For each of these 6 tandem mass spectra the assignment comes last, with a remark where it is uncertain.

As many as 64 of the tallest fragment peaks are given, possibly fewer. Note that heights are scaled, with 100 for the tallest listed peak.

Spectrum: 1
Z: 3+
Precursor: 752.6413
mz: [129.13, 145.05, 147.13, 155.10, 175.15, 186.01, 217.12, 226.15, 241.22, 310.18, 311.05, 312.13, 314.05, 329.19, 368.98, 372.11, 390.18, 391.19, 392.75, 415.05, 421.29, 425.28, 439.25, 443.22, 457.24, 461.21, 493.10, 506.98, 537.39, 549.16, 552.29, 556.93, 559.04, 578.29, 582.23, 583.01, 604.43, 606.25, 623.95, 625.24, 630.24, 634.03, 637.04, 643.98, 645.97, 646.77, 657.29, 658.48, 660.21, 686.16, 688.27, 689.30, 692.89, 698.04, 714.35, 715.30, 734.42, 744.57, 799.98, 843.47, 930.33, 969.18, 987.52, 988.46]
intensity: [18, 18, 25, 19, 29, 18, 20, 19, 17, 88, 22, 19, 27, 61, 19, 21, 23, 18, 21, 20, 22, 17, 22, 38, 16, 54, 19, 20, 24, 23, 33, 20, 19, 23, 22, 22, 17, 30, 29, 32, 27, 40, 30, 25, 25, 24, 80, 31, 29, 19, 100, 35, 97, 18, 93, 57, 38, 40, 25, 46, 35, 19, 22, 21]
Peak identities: nothing assigned
Peptide: none found

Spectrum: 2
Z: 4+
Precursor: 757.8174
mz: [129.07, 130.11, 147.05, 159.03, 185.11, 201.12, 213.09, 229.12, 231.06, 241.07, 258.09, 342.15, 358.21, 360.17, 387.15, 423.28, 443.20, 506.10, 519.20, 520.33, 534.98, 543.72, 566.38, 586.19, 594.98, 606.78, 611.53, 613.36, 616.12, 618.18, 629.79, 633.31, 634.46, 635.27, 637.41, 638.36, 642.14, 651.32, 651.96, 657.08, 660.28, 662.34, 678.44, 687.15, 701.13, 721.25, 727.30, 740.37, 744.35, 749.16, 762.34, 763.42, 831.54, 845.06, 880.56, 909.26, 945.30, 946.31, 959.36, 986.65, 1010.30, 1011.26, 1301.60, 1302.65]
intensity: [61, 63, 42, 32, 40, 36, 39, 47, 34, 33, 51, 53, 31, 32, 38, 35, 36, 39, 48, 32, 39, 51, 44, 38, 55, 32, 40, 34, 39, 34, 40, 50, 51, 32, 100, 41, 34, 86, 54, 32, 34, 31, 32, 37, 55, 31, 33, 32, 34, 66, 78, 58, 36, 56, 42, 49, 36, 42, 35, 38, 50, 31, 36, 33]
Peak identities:
- y1, 147.05
- y4, 519.20
- y5, 633.31
- y6, 762.34
- y7, 909.26
- y8, 1010.30
- b3++, 213.09
- b7, 959.36
- b9++, 566.38
- b10++, 594.98
- b11, 1301.60
- b12++, 701.13
- b15++, 880.56
- b16++, 945.30
- y1-H2O, 129.07
- b11++ or b5-NH3, 651.32
- W immonium, 159.03
- y8 13C, 1011.26
- b11 13C, 1302.65
Peptide: WTHDKYQGDGIVEDDEETM(+15.99)ENNEEK via the M+1 peak, probability 98%
Molecular formula: C125H183N33O53S
Protein match: Bcl-2-associated transcription factor 1 (Bclaf1, Q8K019)

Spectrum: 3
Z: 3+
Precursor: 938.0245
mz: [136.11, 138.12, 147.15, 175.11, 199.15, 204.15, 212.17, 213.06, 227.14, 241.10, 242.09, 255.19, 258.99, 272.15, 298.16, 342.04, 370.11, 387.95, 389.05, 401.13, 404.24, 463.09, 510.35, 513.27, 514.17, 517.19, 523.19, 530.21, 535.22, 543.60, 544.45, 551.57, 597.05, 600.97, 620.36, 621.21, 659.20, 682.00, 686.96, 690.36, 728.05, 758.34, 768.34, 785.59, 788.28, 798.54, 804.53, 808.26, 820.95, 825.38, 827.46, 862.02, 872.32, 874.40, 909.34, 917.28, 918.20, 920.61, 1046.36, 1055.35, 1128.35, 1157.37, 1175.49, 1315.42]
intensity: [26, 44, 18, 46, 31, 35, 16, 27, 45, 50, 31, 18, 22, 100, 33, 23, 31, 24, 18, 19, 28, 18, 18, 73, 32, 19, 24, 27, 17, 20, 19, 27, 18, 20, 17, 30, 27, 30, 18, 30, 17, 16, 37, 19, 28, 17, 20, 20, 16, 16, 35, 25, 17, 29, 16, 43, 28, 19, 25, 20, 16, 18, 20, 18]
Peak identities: nothing assigned
Peptide: unassigned

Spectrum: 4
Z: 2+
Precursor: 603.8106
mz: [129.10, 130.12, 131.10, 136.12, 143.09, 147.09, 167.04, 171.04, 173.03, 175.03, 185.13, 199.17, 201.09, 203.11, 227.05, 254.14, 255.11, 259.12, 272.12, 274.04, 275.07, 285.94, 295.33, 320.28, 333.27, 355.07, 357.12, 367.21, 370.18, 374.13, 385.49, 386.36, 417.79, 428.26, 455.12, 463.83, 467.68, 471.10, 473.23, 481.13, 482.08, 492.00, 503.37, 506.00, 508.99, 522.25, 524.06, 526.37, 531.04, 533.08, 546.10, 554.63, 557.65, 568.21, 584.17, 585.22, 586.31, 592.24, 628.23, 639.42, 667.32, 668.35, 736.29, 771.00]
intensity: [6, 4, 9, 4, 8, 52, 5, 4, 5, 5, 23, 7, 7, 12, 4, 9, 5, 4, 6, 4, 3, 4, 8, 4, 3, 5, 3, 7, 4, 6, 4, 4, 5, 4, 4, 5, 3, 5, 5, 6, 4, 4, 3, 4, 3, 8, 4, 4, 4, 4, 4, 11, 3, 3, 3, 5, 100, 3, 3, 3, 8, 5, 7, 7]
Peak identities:
- y1, 147.09
- y3, 374.13
- y4, 473.23
- b2, 173.03
- b3, 272.12
- y1-H2O, 129.10
- y6-H3PO4, 639.42
- b3-H2O, 254.14
- b4-H2O, 355.07
- p-H3PO4++, 554.63
Peptide: ATVTPS(+79.97)PVK(+42.01)GK, probability 80%; else ATVT(+79.97)PSPVK(+42.01)GK, probability 15%
Same sequence; the site is what is uncertain.
Protein match: Nuclear ubiquitous casein and cyclin-dependent kinase substrate 1 (Nucks1, Q80XU3)

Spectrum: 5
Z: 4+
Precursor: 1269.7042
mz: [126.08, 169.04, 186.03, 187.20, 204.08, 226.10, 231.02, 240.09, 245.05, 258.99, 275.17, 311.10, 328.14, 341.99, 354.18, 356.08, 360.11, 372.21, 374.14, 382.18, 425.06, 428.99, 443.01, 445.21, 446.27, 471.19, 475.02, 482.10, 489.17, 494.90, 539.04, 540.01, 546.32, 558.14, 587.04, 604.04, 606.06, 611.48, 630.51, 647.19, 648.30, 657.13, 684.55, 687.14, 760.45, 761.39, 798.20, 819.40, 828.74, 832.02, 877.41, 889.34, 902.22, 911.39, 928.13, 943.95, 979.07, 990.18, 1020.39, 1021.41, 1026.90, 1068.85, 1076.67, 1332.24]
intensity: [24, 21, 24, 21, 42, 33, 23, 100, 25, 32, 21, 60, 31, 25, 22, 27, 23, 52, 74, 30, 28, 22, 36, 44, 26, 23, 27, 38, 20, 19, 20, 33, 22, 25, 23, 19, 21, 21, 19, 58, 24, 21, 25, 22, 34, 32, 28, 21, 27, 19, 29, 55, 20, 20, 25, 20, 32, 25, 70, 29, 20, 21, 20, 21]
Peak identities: nothing assigned
Peptide: none found

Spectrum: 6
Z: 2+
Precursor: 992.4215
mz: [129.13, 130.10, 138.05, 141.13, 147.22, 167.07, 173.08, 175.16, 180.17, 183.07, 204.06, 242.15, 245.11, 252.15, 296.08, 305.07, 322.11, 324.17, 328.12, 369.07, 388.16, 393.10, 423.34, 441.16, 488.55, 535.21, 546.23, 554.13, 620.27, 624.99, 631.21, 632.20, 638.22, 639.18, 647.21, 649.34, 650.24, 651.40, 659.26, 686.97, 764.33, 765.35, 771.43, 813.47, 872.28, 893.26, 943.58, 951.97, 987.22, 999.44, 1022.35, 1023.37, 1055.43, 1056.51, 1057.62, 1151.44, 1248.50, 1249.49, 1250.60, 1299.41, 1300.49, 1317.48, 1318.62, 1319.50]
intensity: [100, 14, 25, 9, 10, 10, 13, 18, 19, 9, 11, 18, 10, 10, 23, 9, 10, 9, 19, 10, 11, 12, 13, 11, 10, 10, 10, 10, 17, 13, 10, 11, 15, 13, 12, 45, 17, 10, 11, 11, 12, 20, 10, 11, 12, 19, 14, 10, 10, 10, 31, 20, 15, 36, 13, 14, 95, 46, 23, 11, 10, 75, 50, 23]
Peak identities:
- y1, 175.16
- y2, 322.11
- y3, 393.10
- y5, 649.34
- y6, 764.33
- y7, 893.26
- y8, 1022.35
- y9, 1151.44
- y10, 1248.50
- y10++, 624.99
- b3, 328.12
- b4, 441.16
- y2-NH3, 305.07
- y5-H2O, 631.21
- y5-NH3, 632.20
- b6-H3PO4, 638.22
- y11-H3PO4 or b11-H2O, 1317.48
- p-H3PO4++, 943.58
- y5 13C, 650.24
- y8 13C, 1023.37
- y10 13C, 1249.49
Peptide: (-17.03)-QESLKS(+79.97)PEEEDQQAFR, probability 99%
Molecular formula: C80H123N22O35P
Precursor mass error: +1.3 ppm
Protein match: Nestin (Nes, Q6P5H2)

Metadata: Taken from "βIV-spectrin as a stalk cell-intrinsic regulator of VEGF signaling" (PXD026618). The material is from Mus musculus. Instrument = Orbitrap Fusion Lumos. Fragments were measured at unit resolution, so match them within 0.5 m/z.